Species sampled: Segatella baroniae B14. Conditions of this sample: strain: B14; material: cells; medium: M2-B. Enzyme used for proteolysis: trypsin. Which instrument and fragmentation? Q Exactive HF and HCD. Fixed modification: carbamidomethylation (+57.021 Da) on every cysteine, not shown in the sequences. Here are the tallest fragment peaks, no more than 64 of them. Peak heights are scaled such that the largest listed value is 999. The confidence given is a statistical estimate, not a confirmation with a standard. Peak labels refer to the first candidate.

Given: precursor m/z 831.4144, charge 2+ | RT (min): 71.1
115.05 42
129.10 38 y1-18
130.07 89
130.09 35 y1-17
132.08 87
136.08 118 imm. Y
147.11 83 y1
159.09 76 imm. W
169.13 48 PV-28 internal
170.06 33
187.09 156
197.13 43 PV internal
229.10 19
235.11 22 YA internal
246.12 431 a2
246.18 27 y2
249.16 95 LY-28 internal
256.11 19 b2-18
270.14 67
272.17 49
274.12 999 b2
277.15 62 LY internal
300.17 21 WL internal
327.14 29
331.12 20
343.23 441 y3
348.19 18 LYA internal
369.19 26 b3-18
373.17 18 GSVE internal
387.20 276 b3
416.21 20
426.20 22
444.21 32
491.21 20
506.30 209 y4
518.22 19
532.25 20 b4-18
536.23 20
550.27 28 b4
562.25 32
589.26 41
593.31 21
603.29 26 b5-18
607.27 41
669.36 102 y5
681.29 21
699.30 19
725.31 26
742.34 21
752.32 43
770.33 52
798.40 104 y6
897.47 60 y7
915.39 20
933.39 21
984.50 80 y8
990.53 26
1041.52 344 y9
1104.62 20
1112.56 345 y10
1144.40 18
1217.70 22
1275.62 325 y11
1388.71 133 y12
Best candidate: SWLYAGSVEYYPVK, probability 0.99
Mass error: +0.3 ppm
Bonds covered: 12 of 13
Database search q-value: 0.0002
Protein match: Uncharacterized protein (PBR_1712, D8DV96)
Position in protein: 336-349
Protein's organism: Segatella baroniae